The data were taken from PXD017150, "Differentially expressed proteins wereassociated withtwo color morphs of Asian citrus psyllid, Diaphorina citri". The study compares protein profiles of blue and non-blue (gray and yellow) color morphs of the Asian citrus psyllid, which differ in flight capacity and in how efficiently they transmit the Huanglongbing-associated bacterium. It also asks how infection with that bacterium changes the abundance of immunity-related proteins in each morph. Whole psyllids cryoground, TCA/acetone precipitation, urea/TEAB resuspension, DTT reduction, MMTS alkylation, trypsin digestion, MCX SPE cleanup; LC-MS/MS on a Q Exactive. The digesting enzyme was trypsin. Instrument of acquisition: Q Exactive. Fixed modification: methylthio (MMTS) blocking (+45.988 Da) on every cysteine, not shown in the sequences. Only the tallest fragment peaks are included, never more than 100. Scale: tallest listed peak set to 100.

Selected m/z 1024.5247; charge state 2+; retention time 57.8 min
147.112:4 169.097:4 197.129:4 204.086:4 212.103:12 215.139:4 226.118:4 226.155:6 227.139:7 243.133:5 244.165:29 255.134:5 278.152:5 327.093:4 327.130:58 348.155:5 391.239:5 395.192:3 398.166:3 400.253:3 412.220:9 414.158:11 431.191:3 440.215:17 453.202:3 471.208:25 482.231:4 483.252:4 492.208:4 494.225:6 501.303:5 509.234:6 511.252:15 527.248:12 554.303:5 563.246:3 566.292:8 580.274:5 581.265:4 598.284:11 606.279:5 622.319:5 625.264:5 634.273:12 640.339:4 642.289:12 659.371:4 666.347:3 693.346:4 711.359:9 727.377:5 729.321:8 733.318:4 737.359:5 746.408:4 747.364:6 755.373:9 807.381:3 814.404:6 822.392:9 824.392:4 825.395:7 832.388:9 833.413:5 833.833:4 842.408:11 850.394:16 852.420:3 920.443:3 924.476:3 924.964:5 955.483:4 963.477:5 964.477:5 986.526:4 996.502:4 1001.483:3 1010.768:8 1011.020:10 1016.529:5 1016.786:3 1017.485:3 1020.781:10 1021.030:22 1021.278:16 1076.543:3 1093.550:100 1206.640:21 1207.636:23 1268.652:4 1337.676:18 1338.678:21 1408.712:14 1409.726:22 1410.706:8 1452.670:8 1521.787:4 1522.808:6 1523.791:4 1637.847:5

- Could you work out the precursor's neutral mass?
  Subtract 1.00728 from the m/z and multiply the result by 2: 2047.035 Da.

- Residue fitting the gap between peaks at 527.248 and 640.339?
  The residue matching the gap of 113.091 is leucine or isoleucine (L/I), residue mass 113.084.

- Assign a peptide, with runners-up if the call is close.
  {"ISPNDLAMLPYSSGTTGVPK": "very strong"}

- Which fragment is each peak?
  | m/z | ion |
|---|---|
| 1093.55 | y11 |
| 327.13 | internal PND |
| 244.17 | y2 |
| 1207.64 | y12 iso1 |
| 1409.73 | y14 iso1 |
| 1338.68 | y13 iso1 |
| 1206.64 | y12 |
| 1337.68 | y13 |
| 440.22 | internal PNDL |
| 511.25 | internal PNDLA |
| 1408.71 | y14 |
| 527.25 | b5 |
| 642.29 | internal PNDLAM |
| 842.41 | b8 |
| 711.36 | b7 |
| 412.22 | b4 |
| 825.40 | b8-NH3 |
| 227.14 | y2-NH3 |
| 509.23 | b5-H2O |
| 226.16 | y2-H2O |
| 501.30 | y5 |
| 622.32 | b6-H2O |
| 348.16 | internal PYS |
| 824.39 | b8-H2O |
| 640.34 | b6 |
| 746.41 | y8 |
| 147.11 | y1 |
| 996.50 | y10 |
| 659.37 | y7 |
| 492.21 | internal PYSSG |
| 1521.79 | y15 |
| 693.35 | b7-H2O |
| 955.48 | b9 |
| 924.48 | y18++ |
| 400.25 | y4 |
| 1076.54 | y11-NH3 |
| 395.19 | b4-NH3 |

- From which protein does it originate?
  Probable 4-coumarate--CoA ligase 1 (LOC103505627, A0A3Q0IPY3), residues 56 to 75.

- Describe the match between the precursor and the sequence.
  The error is +2.6 ppm relative to the theoretical m/z of 1024.5221.

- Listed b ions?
  b4, b5, b6, b7, b8 and b9.